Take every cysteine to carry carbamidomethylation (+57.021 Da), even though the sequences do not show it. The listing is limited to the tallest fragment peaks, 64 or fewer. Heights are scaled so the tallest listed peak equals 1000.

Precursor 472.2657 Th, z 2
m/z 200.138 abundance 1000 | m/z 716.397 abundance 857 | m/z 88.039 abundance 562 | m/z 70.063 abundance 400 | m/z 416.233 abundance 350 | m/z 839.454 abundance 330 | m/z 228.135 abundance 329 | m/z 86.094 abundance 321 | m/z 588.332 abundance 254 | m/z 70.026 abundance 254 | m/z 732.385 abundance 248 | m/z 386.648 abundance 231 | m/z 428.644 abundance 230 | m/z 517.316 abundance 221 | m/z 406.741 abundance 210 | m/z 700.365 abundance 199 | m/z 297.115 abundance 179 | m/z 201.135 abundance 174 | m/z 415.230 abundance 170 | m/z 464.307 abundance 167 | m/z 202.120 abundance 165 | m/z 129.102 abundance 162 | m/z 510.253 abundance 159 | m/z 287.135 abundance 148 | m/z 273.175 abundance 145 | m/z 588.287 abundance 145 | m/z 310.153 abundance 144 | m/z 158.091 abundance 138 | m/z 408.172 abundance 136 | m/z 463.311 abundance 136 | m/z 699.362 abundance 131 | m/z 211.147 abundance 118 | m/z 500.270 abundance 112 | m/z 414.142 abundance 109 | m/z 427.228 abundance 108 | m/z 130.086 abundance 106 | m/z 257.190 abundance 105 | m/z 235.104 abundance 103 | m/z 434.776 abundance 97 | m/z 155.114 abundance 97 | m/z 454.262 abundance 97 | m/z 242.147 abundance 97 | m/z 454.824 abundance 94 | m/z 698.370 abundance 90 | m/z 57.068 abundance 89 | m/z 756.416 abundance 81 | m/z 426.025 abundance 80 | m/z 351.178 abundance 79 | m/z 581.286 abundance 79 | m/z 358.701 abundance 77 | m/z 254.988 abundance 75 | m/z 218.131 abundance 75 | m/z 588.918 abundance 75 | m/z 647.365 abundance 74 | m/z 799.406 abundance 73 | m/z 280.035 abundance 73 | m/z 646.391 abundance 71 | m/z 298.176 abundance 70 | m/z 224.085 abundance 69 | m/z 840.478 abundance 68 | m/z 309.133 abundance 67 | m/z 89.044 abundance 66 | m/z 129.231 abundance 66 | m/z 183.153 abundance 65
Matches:
#1 NIQAQLEK | 0.85
Theoretical neutral mass: 942.5134 Da | Precursor error: +3.6 ppm | Bond coverage: 3 of 7 | Source protein: 60S ribosomal protein L3 (L484_004471, W9S5Y9) | Residues: 166-173 | Measured neutral mass: 942.517 Da
Peak labels: y_5 = 588.332; y_6 = 716.397; y_6^2 = 358.701; b_2 = 228.135; b_4 = 427.228; y_1-H2O = 129.102; y_1-NH3 = 130.086; y_4-NH3 = 500.270; y_6-H2O = 698.370; y_6-NH3 = 699.362; a_2 = 200.138; immonium L/I = 86.094

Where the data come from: Species of origin: Morus alba. Conditions of this sample: material: suspension culture cells; extract: total protein, phenol extraction, tryptic digest; treatment: control (unelicited); time: 72 h. The proteins underwent trypsin digestion. The measurements used 6550 iFunnel Q-TOF LC/MS as the mass spectrometer and CID for fragmentation.